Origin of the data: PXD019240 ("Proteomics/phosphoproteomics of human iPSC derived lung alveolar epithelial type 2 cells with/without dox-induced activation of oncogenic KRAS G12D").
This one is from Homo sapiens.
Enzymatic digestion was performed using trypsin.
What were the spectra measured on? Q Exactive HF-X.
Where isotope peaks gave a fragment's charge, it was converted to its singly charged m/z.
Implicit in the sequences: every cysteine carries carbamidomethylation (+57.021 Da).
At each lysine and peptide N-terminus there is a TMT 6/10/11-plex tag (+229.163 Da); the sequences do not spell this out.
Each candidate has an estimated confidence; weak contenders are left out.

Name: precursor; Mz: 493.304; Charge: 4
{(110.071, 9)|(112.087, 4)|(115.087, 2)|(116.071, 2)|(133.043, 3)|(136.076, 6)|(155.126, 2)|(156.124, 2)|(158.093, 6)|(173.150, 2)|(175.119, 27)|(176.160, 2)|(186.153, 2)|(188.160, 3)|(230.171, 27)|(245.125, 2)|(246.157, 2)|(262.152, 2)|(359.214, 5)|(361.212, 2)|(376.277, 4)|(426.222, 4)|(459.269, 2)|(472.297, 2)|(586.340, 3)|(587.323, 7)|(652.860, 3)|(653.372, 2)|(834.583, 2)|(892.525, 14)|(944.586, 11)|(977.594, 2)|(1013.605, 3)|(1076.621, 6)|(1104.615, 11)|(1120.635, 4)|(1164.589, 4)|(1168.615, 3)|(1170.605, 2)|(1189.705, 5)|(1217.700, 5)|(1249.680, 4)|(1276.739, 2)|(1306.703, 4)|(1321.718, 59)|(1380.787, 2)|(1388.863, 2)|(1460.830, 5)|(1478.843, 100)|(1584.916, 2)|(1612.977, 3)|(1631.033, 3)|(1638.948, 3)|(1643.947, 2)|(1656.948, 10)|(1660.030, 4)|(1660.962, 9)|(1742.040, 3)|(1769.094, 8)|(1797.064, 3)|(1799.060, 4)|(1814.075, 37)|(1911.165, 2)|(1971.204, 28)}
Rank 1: MLKNLKEGGHR
Est. probability: 90%
PTMs: only the fixed ones | Elemental formula: C78[13C]12H155N22[15N]3O21S | Monoisotopic mass: 1969.1864 Da | Backbone bonds with an ion: 3 of 10 | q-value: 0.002 | Protein match: Chromodomain-helicase-DNA-binding protein 4 (CHD4, Q14839) | Location: 1058-1068 | Taxon: Homo sapiens | Measured neutral mass: 1969.187 Da | Residues whose order the peaks leave open: L2-E7, G8-H10
Fragment ions: 175.119 (y1); 426.222 (y4); 361.212 (b1); 158.093 (y1-NH3); 110.071 (imm. H); 112.087 (imm. R-NH3); 230.171 (intact tag)